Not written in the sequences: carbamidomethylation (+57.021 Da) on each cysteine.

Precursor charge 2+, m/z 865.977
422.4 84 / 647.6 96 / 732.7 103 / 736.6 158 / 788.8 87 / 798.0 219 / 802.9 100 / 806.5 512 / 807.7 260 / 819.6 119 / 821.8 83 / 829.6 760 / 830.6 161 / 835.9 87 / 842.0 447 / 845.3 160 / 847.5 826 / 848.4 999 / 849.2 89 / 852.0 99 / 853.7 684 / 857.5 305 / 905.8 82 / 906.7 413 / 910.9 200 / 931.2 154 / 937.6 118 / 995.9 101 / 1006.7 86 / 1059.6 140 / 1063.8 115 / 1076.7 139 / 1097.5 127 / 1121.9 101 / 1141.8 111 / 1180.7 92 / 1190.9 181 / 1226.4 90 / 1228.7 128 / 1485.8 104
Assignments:
m/z 422.4: y(4)
m/z 736.6: y(8)
m/z 906.7: y(10) +VA
m/z 1076.7: y(12) +AV
m/z 1190.9: y(13) +N
m/z 995.9: b(11)
m/z 1121.9: b(13)-18
m/z 807.7: y(9) or b(9)-18
m/z 857.5: p-18^2
Match: VIEAGANAVVAGSAVFGAK, 90%
Mods: none
Calculated mass: 1729.9363 Da
Bonds covered: 5 of 18
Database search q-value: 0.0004
Species: Selaginella moellendorffii
Neutral mass: 1729.939 Da

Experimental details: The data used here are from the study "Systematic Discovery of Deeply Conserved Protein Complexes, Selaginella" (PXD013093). This one is from Selaginella moellendorffii. Protein cleavage by trypsin. These spectra were measured on Orbitrap Fusion Lumos. Fragment m/z values are accurate only to about 0.5.